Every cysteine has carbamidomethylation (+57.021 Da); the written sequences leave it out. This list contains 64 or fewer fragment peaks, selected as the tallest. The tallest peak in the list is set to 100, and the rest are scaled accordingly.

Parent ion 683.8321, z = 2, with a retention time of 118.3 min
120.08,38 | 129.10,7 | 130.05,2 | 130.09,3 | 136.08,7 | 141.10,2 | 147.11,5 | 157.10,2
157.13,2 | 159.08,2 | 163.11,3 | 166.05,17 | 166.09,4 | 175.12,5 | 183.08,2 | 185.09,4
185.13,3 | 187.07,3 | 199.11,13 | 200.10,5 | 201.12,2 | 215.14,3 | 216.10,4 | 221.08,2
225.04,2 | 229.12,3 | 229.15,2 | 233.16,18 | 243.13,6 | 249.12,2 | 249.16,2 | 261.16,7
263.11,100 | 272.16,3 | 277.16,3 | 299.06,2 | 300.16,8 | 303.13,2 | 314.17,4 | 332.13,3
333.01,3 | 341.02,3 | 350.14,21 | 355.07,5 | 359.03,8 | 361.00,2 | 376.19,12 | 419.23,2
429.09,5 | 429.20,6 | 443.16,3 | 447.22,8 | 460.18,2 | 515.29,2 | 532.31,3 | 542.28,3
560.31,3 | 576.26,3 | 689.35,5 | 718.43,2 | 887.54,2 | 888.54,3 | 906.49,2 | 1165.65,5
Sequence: FLDALELSQSPM(ox) [near certain]
Molecular formula: C60H95N13O21S
Error: +0.8 ppm
Share of listed intensity explained: 73%
Cleavages seen: 8 of 11
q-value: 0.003
Residues whose order the peaks leave open: F1-L2, L7-Q9
Fragment matches: 166.05 is y1; 263.11 is y2; 350.14 is y3; 261.16 is b2; 376.19 is b3; 447.22 is b4; 560.31 is b5; 689.35 is b6; 199.11 is y2-CH4SO; 332.13 is y3-H2O; 460.18 is y4-H2O; 233.16 is a2; 419.23 is a4; 532.31 is a5; 157.10 is int(SP-CO); 157.13 is int(AL-CO); 159.08 is int(DA-CO); 185.09 is int(SP); 185.13 is int(AL); 187.07 is int(DA); 201.12 is int(LS); 215.14 is int(LE-CO); 216.10 is int(SQ); 229.12 is int(LD); 243.13 is int(LE); 300.16 is int(LDA); 303.13 is int(SQS); 314.17 is int(ALE); 429.20 is int(DALE); 120.08 is imm(F)

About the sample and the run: The sample was sourced from Homo sapiens. Sample conditions: strain: MOLM-14; material: cells; genotype: NRAS G12C; extract: multiplexed kinase inhibitor bead enrichment. The enzyme used for digestion was trypsin. The instrument in this experiment was Q Exactive HF; ions were fragmented by HCD.